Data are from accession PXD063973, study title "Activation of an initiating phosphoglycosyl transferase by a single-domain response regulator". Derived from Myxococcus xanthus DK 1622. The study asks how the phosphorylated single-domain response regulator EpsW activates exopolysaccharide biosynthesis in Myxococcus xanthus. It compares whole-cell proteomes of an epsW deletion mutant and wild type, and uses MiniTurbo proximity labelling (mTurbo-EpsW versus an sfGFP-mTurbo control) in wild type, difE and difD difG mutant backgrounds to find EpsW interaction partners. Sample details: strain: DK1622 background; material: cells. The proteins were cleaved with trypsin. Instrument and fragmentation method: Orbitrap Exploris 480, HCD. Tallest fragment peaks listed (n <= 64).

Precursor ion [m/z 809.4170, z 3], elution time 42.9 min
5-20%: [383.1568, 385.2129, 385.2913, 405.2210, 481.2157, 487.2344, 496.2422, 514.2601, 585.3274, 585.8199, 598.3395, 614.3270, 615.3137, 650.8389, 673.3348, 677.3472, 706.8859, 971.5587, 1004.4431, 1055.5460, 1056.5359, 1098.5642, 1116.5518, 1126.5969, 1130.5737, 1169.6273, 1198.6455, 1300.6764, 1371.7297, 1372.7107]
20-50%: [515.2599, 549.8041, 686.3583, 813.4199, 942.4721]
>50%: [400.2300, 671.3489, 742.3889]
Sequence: SDPTLGTTETLIAALEAAGVDPQR - very likely
PTMs: none; Monoisotopic mass: 2425.2336 Da; Intensity explained: 66%; Observed mass: 2425.229 Da; Residues whose order the peaks leave open: S1-L5, G6-L11, I12-A13, P22-R24
Fragment matches:
y3	400.23
y4	515.26
y5	614.33
y6	671.35
y7	742.39
y8	813.42
y9	942.47
y10	1055.55
y11	1126.60
b5	514.26
b11	1116.55
b13	1300.68
b14	1371.73
b4-H2O	383.16
b5-H2O	496.24
internal AALE	385.21